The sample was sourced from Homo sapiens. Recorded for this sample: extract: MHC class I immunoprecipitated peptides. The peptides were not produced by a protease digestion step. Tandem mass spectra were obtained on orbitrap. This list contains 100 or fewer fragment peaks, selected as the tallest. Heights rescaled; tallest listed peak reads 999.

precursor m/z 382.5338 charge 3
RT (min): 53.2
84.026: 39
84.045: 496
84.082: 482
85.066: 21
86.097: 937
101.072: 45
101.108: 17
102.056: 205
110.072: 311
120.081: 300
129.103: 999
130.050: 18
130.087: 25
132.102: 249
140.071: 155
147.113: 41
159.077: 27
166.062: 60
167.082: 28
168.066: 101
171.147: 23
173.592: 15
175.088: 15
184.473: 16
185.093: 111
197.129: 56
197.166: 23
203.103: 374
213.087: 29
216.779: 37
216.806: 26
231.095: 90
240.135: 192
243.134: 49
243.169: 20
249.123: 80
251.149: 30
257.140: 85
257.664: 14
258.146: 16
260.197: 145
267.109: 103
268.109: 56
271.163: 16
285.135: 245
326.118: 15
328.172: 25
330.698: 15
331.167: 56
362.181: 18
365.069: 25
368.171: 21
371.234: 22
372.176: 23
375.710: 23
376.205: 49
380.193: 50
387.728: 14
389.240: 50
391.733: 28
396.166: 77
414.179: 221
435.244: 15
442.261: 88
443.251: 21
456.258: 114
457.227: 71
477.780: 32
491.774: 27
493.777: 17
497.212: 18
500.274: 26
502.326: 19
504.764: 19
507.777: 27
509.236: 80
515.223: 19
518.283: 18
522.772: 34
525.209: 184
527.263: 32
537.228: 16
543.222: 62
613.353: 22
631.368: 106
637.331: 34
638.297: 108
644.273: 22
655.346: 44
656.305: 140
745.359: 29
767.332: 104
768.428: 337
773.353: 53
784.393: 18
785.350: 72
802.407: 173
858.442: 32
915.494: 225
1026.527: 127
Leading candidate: TEFHELEKI
Confidence: firm
PTMs: none
Chemical formula: C52H80N12O17
Bond coverage: 8 of 8
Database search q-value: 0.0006
From protein: Wee1-like protein kinase (WEE1, P30291)
Location: 297-305
Taxon: Homo sapiens
Precursor neutral mass: 1144.580 Da
Stretches of unproven order: none
Marked peaks: 132.102 [y1]; 260.197 [y2]; 389.240 [y3]; 502.326 [y4]; 631.368 [y5]; 768.428 [y6]; 915.494 [y7]; 522.772 [y8 2+]; 231.095 [b2]; 515.223 [b4]; 644.273 [b5]; 243.169 [y2-NH3]; 371.234 [y3-H2O]; 613.353 [y5-H2O]; 375.710 [y6-H2O 2+]; 376.205 [y6-NH3 2+]; 1026.527 [y8-H2O]; 213.087 [b2-H2O]; 497.212 [b4-H2O]; 203.103 [a2]; 362.181 [int(HEL-H2O)]; 372.176 [int(ELE)]; 380.193 [int(HEL)]; 396.166 [int(EFH-H2O)]; 414.179 [int(EFH)]; 500.274 [int(ELEK)]; 509.236 [int(HELE)]; 527.263 [int(FHEL)]; 543.222 [int(EFHE)]; 84.045 [E-H2O immonium]; 84.082 [K-NH3 immonium]; 86.097 [L/I immonium]; 101.108 [K immonium]; 102.056 [E immonium]; 110.072 [H immonium]; 120.081 [F immonium]